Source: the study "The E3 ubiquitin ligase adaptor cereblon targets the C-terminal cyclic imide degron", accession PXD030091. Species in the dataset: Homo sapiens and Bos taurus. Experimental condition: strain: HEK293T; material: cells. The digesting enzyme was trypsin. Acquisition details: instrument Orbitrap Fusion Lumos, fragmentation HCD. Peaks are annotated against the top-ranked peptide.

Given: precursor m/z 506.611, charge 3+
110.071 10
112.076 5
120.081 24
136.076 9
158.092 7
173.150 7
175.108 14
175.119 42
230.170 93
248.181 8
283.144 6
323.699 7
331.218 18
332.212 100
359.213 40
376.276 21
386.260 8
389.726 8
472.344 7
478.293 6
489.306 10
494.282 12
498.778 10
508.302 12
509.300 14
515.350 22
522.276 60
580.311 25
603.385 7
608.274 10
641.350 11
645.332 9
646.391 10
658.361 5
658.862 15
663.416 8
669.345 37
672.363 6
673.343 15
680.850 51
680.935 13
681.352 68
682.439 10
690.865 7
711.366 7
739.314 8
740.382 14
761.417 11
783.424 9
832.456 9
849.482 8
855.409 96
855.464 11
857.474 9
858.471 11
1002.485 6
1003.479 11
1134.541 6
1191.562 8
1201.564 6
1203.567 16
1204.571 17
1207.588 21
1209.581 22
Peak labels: 175.119 y1 +R, 663.416 y3 +MK[TMT6plex], 332.212 y3(2+), 389.726 y4(2+) +D, 849.482 y5 +A, 498.778 y6(2+) +F, 580.311 y7(2+) +Y, 359.213 b1 +[TMT6plex]-E, 522.276 b2 +Y, 669.345 b3 +F, 740.382 b4 +A, 855.409 b5 +D, 672.363 b7(2+) +MK[TMT6plex], 158.092 y1-17, 515.350 y2-17, 646.391 y3-17, 323.699 y3-17(2+), 761.417 y4-17, 832.456 y5-17, 331.218 a1, 494.282 a2, 641.350 a3, 489.306 internal-MK[TMT6plex], 120.081 immonium F, 136.076 immonium Y, 230.170 whole tag
Ranked matches:
1. [TMT6plex]-EYFADMK[TMT6plex]R [0.99]
Mods: a TMT 6/10/11-plex tag on the N-terminus and a TMT 6/10/11-plex tag on K7
Chemical formula: C63[13C]8H110N14[15N]2O18S
Intensity explained: 58%
Backbone bonds with an ion: 6 of 7
Precursor neutral mass: 1516.811 Da
Order not shown by the fragments: M6-K7